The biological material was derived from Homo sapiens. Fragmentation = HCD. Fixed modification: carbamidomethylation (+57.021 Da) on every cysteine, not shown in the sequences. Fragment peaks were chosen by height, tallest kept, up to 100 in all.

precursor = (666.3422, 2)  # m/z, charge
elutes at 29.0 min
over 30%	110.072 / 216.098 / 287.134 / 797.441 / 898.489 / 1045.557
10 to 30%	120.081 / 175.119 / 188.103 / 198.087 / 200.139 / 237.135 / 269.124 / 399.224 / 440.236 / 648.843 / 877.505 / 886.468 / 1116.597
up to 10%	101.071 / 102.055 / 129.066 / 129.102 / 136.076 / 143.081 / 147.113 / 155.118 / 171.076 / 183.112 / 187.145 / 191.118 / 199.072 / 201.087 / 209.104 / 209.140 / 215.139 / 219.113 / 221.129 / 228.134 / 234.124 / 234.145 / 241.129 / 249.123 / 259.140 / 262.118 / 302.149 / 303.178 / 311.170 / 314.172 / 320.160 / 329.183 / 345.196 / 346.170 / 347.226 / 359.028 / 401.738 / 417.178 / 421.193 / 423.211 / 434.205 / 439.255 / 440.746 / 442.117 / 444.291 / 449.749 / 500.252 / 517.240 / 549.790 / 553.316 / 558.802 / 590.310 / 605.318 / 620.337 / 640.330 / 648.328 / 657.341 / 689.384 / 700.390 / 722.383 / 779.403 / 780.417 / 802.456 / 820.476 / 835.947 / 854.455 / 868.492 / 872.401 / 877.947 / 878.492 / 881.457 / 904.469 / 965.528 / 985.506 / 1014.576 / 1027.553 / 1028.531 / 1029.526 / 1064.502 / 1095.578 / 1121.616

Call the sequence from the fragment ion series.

The precursor ion (m/z 666.3422, charge 2+) has a neutral mass of 1330.670 Da.

The y series goes from the C-terminus, and its starting value is water plus a proton (19.018):
y1 175.119: +156.101 = R
y2 303.178: +128.059 = Q
y3 440.236: +137.058 = H
y4 553.316: +113.080 = L/I
y5 700.390: +147.074 = F
y6 797.441: +97.051 = P
y7 898.489: +101.048 = T
y8 1045.557: +147.068 = F
y9 1116.597: +71.040 = A
Step from the last y ion to MH+: 215.08 = possibly N + T, or Q + S (order not shown)

b ladder (N-terminus first), start = proton (1.007):
b2 216.098: +215.091 = possibly N + T, or Q + S (order not shown)
b3 287.134: +71.036 = A
b4 434.205: +147.071 = F

Reading, N- to C-terminus: (215.091 Da)AFTPFLHQR (unresolved stretches are given as masses). L stands for leucine or isoleucine, which have the same mass.

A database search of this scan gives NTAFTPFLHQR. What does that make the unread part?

215.091 = NT (calculated 215.091)
Calculated mass 1330.678 Da; observed 1330.670 Da.

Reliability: 0.90
Fragment assignments:
- immonium Q, 101.07
- immonium H, 110.07
- immonium F, 120.08
- y1, 175.12
- a2, 188.10
- internal AF-CO, 191.12
- b2-H2O, 198.09
- b2-NH3, 199.07
- b2, 216.10
- internal AF, 219.11
- internal FT-CO, 221.13
- internal FT, 249.12
- a3, 259.14
- b3-H2O, 269.12
- b3, 287.13
- internal TAF-H2O, 302.15
- y2, 303.18
- internal TAF, 320.16
- y6(2+), 399.22
- b4-NH3, 417.18
- y3-NH3, 423.21
- b4, 434.21
- y3, 440.24
- y7-H2O(2+), 440.75
- y7(2+), 449.75
- b5-H2O, 517.24
- y9-H2O(2+), 549.79
- y4, 553.32
- y9(2+), 558.80
- prec-H2O(2+), 657.34
- y5, 700.39
- y6-NH3, 780.42
- y6, 797.44
- y7-NH3, 881.46
- y7, 898.49
- y8-H2O, 1027.55
- y8-NH3, 1028.53
- y8-NH3 iso1, 1029.53
- y8, 1045.56
- y9, 1116.60